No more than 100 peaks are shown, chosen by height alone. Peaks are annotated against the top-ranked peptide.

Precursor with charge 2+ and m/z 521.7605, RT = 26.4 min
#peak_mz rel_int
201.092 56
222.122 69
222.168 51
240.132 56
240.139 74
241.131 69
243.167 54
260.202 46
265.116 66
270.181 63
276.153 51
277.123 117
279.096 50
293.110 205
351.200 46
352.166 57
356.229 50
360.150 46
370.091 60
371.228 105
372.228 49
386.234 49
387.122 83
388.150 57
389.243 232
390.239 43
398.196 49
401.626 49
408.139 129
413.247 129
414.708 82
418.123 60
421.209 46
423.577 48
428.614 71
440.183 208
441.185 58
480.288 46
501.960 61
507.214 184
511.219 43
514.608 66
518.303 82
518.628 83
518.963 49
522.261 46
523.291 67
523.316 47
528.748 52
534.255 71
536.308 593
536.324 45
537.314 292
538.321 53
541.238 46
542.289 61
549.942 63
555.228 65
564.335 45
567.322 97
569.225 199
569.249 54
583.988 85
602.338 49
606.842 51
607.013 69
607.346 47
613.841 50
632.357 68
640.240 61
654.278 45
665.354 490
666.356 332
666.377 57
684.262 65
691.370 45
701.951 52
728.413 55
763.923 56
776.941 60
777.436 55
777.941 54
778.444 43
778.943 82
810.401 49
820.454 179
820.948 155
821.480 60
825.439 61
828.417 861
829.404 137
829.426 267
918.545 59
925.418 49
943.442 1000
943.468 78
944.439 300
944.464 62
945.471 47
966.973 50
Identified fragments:
260.202 y2
389.243 y3
536.308 y4
665.354 y5
828.417 y6
414.708 y6²⁺
943.442 y7
507.214 b4
654.278 b5
243.167 y2-NH3
371.228 y3-H2O
518.303 y4-H2O
810.401 y6-H2O
925.418 y7-H2O
360.150 b3-H2O
279.096 int(DY)
408.139 int(DYE)
440.183 int(YEF)
534.255 int(EFEK)
569.225 int(YEFE)
372.228 y3-H2O M+1
441.185 int(YEF) M+1
537.314 y4 M+1
538.321 y4 M+2
666.356 y5 M+1
829.426 y6 M+1
944.439 y7 M+1
Ranking: {"VDYEFEKL": "99%"}
Calculated monoisotopic mass: 1041.5019 Da | Intensity explained: 55% | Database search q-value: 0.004 | Source protein: Heat shock 70 kDa protein 12A (Hspa12a, Q8K0U4) | Taxon: Mus musculus | Precursor neutral mass: 1041.506 Da

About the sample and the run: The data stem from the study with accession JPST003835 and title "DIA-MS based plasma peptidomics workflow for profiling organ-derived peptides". Sample origin: Mus musculus. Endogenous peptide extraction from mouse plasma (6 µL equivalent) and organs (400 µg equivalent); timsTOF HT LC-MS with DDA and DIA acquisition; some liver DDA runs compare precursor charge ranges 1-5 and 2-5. Sample details: material: plasma; extract: endogenous peptide extract. These are peptides measured without any protease digest. Data acquired on timsTOF HT.